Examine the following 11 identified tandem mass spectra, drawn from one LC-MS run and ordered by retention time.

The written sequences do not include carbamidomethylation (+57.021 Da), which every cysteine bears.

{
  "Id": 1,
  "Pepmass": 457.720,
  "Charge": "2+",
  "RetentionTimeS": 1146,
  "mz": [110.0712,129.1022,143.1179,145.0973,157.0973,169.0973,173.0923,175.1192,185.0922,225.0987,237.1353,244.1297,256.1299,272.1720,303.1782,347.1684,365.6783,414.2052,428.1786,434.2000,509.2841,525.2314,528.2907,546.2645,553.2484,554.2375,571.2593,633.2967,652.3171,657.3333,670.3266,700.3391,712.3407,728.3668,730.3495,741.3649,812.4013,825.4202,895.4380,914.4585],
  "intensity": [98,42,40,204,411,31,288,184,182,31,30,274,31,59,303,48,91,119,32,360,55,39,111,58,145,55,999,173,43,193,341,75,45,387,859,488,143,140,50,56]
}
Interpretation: SPPSGADQR [almost certain]
Fragment ions: 175.1192 is y1, 303.1782 is y2, 546.2645 is y5, 633.2967 is y6, 730.3495 is y7, 365.6783 is y7++, 414.2052 is y8++, 185.0922 is b2, 712.3407 is y7-H2O, 157.0973 is a2, 428.1786 is internal PSGAD, 525.2314 is internal PPSGAD
Probably mixed in: TAAVHSGDR/2 at m/z 457.23, with 173.0923 is b2, 244.1297 is b3, 347.1684 is y3, 434.2000 is y4, 571.2593 is y5, 670.3266 is y6, 741.3649 is y7, 812.4013 is y8

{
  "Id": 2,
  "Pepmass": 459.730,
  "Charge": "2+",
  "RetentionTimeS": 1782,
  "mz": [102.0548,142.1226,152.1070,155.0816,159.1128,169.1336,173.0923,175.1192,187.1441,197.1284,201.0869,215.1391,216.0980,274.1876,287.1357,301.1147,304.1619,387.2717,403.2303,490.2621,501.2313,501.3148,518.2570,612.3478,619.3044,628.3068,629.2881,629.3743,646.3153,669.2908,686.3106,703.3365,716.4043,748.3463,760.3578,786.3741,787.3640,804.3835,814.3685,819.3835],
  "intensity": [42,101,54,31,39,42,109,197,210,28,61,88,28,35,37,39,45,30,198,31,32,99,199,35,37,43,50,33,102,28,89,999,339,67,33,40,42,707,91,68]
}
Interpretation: VAEEVTDR [highly likely]
Fragment ions: 175.1192 is y1, 490.2621 is y4, 619.3044 is y5, 748.3463 is y6, 819.3835 is y7, 102.0548 is immonium E
Probably mixed in: LTGQDVER/2 at m/z 459.24, with 215.1391 is b2, 304.1619 is y2, 403.2303 is y3, 518.2570 is y4, 646.3153 is y5, 703.3365 is y6, 804.3835 is y7

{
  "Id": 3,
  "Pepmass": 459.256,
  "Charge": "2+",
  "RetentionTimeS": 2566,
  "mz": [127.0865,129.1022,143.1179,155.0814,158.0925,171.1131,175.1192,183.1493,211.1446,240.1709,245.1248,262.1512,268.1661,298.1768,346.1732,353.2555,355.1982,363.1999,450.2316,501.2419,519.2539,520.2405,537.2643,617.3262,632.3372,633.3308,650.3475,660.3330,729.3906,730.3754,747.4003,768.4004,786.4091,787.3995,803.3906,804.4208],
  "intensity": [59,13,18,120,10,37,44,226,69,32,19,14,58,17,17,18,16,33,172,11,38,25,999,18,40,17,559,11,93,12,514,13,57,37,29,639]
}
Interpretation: IGPLSSTSR [almost certain]
Fragment ions: 175.1192 is y1, 262.1512 is y2, 363.1999 is y3, 450.2316 is y4, 537.2643 is y5, 650.3475 is y6, 747.4003 is y7, 804.4208 is y8, 171.1131 is b2, 268.1661 is b3, 158.0925 is y1-NH3, 245.1248 is y2-NH3, 346.1732 is y3-NH3, 519.2539 is y5-H2O, 520.2405 is y5-NH3, 632.3372 is y6-H2O, 729.3906 is y7-H2O, 730.3754 is y7-NH3, 786.4091 is y8-H2O, 787.3995 is y8-NH3, 143.1179 is a2, 240.1709 is a3, 127.0865 is internal GP-CO, 155.0814 is internal GP, 183.1493 is internal PL-CO, 211.1446 is internal PL, 298.1768 is internal PLS, 355.1982 is internal GPLS

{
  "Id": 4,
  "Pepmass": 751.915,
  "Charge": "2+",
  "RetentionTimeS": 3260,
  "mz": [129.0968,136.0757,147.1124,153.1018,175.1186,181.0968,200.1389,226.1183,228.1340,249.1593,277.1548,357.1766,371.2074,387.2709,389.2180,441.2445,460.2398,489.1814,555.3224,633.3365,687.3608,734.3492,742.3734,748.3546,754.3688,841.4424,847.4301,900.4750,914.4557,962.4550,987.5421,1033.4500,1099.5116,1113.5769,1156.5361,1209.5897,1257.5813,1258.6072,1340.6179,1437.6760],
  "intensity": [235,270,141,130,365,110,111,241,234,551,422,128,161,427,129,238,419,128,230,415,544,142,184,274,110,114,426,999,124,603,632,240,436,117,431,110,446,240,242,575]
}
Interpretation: YIINVPQSKPTDK [highly likely]
Fragment ions: 147.1124 is y1, 460.2398 is y4, 900.4750 is y8, 1113.5769 is y10, 277.1548 is b2, 249.1593 is a2, 441.2445 is internal PQSK, 136.0757 is immonium Y

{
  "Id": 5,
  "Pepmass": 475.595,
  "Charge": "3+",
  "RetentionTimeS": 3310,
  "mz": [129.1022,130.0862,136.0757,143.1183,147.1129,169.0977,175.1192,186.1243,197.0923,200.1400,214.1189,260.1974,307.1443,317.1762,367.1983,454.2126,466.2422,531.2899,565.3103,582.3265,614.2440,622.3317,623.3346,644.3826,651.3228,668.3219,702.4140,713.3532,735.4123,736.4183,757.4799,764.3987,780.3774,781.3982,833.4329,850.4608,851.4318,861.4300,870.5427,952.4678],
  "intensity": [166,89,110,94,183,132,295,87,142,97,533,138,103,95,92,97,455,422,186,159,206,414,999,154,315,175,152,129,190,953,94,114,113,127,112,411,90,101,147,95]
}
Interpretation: LM(ox)HQAALLGEAVR [highly likely]
Fragment ions: 175.1192 is y1, 531.2899 is y5, 644.3826 is y6, 668.3219 is b6, 781.3982 is b7

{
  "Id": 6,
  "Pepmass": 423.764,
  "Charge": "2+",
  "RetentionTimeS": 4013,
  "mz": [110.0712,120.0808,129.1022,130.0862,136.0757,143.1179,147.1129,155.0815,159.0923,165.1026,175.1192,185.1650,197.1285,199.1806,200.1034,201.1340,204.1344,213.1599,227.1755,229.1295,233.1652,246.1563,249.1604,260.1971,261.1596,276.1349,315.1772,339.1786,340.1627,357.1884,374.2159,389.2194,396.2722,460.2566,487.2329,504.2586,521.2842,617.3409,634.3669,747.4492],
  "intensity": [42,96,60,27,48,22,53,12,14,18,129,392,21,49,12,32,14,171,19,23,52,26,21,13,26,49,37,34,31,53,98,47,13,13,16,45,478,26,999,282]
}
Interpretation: VLLFQAR [almost certain]
Fragment ions: 175.1192 is y1, 246.1563 is y2, 374.2159 is y3, 521.2842 is y4, 634.3669 is y5, 747.4492 is y6, 213.1599 is b2, 229.1295 is y2-NH3, 357.1884 is y3-NH3, 504.2586 is y4-NH3, 617.3409 is y5-NH3, 185.1650 is a2, 199.1806 is internal LL-CO, 200.1034 is internal QA, 227.1755 is internal LL, 233.1652 is internal LF-CO, 261.1596 is internal LF, 276.1349 is internal FQ, 389.2194 is internal LFQ, 460.2566 is internal LFQA, 120.0808 is immonium F

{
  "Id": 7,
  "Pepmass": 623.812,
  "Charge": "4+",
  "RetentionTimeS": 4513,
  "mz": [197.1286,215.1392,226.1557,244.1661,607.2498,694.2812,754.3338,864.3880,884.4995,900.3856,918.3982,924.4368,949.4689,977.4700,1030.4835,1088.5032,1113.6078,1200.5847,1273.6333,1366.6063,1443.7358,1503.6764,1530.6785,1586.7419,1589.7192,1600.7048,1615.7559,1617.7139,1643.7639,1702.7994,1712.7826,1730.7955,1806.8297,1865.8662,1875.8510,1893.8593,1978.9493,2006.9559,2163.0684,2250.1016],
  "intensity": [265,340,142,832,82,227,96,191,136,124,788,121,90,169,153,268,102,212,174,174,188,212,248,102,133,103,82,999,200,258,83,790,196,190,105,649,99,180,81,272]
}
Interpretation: ELSGYRDDIGLCTQHNIYIPK [highly likely]
Fragment ions: 244.1661 is y2, 884.4995 is y7, 1113.6078 is y9, 1273.6333 is y10, 1443.7358 is y12, 2163.0684 is y18, 2250.1016 is y19, 226.1557 is y2-H2O, 918.3982 is b8-H2O, 1088.5032 is b10-H2O, 864.3880 is b15-H2O++, 215.1392 is a2

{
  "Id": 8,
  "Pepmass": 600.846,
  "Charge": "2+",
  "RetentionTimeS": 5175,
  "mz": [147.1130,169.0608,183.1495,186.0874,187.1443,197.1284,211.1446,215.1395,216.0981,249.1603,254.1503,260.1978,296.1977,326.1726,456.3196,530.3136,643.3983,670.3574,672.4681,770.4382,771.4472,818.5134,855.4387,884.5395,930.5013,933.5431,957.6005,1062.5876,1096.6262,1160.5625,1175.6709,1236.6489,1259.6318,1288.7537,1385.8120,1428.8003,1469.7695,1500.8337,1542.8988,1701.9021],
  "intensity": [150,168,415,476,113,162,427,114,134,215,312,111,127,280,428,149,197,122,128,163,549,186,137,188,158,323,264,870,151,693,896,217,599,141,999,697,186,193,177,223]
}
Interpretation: NEDGLLVVLTK [highly likely]
Fragment ions: 147.1130 is y1, 672.4681 is y6, 957.6005 is y9, 216.0981 is a2

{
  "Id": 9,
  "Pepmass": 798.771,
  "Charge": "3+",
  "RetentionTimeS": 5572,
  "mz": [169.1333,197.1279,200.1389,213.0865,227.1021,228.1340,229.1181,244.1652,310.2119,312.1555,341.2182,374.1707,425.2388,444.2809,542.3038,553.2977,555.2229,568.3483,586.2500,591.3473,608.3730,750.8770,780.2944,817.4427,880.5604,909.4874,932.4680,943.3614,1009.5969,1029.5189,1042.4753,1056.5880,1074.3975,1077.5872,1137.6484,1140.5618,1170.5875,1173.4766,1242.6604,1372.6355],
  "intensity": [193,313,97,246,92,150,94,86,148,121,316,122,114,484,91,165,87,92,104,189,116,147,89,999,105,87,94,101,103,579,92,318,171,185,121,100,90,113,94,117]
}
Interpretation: FKPVIPVVEQVEPDPEFPTVK [highly likely]
Fragment ions: 444.2809 is y4, 591.3473 is y5, 817.4427 is y7, 932.4680 is y8, 1029.5189 is y9, 880.5604 is b8, 1009.5969 is b9, 1140.5618 is y10-H2O, 228.1340 is b4-NH3++, 568.3483 is b5-NH3, 169.1333 is internal PV-CO, 197.1279 is internal PV, 213.0865 is internal PD, 227.1021 is internal EP, 229.1181 is internal VE, 310.2119 is internal PVI, 374.1707 is internal PEF, 425.2388 is internal PVVE, 553.2977 is internal PVVEQ, 586.2500 is internal PDPEF

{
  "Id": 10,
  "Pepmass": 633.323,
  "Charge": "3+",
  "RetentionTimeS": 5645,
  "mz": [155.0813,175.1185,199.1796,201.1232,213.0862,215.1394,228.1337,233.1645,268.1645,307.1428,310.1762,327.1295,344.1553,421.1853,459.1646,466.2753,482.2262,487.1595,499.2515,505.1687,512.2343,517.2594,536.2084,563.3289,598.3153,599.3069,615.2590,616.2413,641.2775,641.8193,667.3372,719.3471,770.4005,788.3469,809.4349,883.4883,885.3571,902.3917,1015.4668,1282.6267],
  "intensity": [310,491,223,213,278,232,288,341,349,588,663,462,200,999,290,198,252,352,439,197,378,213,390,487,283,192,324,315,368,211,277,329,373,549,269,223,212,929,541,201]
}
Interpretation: QTSTVVPGLLNFESDYK [almost certain]
Fragment ions: 310.1762 is y2, 512.2343 is y4, 641.2775 is y5, 788.3469 is y6, 902.3917 is y7, 1015.4668 is y8, 1282.6267 is y11, 641.8193 is y11++, 517.2594 is b5, 770.4005 is b8, 883.4883 is b9, 885.3571 is y7-NH3, 213.0862 is b2-NH3, 499.2515 is b5-H2O, 598.3153 is b6-H2O, 599.3069 is b6-NH3, 155.0813 is internal PG, 201.1232 is internal TV, 228.1337 is internal LN, 268.1645 is internal PGL

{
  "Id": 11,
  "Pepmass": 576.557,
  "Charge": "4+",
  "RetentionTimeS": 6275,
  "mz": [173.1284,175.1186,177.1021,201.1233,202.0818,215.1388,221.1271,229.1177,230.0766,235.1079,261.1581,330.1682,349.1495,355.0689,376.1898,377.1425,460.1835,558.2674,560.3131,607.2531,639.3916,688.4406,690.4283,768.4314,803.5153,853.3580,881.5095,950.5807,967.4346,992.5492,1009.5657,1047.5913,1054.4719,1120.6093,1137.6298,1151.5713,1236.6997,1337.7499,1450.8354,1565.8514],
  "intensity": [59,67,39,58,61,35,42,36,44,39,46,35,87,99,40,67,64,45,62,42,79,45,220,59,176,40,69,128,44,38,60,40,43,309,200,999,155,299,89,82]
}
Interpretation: NDFTFLDLTVQQIEHLNKK [almost certain]
Fragment ions: 639.3916 is y5, 768.4314 is y6, 881.5095 is y7, 1009.5657 is y8, 1137.6298 is y9, 1236.6997 is y10, 1337.7499 is y11, 1450.8354 is y12, 1565.8514 is y13, 560.3131 is y14+++, 230.0766 is b2, 377.1425 is b3, 853.3580 is b7, 992.5492 is y8-NH3, 1120.6093 is y9-NH3, 460.1835 is b4-H2O, 607.2531 is b5-H2O, 202.0818 is a2, 349.1495 is a3, 173.1284 is internal TV-CO, 201.1233 is internal TV, 215.1388 is internal LT, 229.1177 is internal LD, 261.1581 is internal FL

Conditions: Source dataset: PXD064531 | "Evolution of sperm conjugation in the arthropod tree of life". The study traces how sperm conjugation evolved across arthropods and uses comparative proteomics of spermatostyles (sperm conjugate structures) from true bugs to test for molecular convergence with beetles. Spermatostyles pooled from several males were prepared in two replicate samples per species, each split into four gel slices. Spermatostyles microdissected from seminal vesicles, sperm removed, solubilised in Laemmli buffer, separated by SDS-PAGE into 4 slices, in-gel trypsin digestion; nanoLC C18 90 min gradient on Orbitrap Fusion Lumos, data-dependent top-20 CID MS/MS. Experimental condition: organism: Cuerna striata; material: spermatostyles (pooled from several males); extract: SDS-PAGE gel slice, in-gel tryptic digest; fraction: gel slice 2. Digest: trypsin. Instrument used: Orbitrap Fusion Lumos.